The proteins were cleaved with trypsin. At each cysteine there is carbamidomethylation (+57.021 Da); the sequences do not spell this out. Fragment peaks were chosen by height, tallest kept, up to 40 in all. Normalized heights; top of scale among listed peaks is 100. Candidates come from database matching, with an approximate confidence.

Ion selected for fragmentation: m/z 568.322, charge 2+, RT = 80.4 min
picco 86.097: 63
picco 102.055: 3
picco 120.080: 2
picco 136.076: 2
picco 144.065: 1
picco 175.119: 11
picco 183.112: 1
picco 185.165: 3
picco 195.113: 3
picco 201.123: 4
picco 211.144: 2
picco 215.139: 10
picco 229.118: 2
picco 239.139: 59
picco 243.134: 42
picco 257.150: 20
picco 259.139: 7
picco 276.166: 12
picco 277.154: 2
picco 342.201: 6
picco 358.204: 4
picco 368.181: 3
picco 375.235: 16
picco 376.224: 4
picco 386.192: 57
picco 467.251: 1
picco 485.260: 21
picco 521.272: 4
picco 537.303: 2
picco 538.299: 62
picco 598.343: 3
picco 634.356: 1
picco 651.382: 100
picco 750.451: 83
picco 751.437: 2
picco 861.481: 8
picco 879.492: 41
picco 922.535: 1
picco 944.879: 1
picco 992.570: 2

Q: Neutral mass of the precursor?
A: 1134.629 Da, which is the difference m/z − 1.00728 multiplied by 2.

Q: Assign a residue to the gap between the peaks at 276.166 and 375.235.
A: A gap of 99.069 fits valine (V), residue mass 99.068.

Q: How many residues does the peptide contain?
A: Number of residues: 9.

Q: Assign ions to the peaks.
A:
175.12 → y1 +R
276.17 → y2 +T
375.24 → y3 +V
538.30 → y4 +Y
651.38 → y5 +I
750.45 → y6 +V
879.49 → y7 +E
992.57 → y8 +L
144.07 → b1 +[Acetyl]-T
257.15 → b2 +L
386.19 → b3 +E
485.26 → b4 +V
598.34 → b5 +I
259.14 → y2-NH3
521.27 → y4-NH3
634.36 → y5-NH3
861.48 → y7-H2O
239.14 → b2-H2O
368.18 → b3-H2O
467.25 → b4-H2O
183.11 → int VT-H2O
201.12 → int VT
215.14 → int LE-CO
229.12 → int EV
243.13 → int LE
277.15 → int IY
342.20 → int LEV
376.22 → int VIY
86.10 → immonium L/I
102.06 → immonium E
136.08 → immonium Y

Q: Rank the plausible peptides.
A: [Acetyl]-TLEVIYVTR (99%)

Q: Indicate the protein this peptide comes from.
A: Uncharacterized protein (SMACR_00073, A0A8S8ZF66), residues 2 to 10.

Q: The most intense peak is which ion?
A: It is y5 at m/z 651.382: the last 5 residues (IYVTR), charge 1+.

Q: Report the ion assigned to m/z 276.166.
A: For m/z 276.166, the assignment is y2: the last 2 residues (TR), charge 1+.

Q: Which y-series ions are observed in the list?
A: y1, y2, y3, y4, y5, y6, y7 and y8.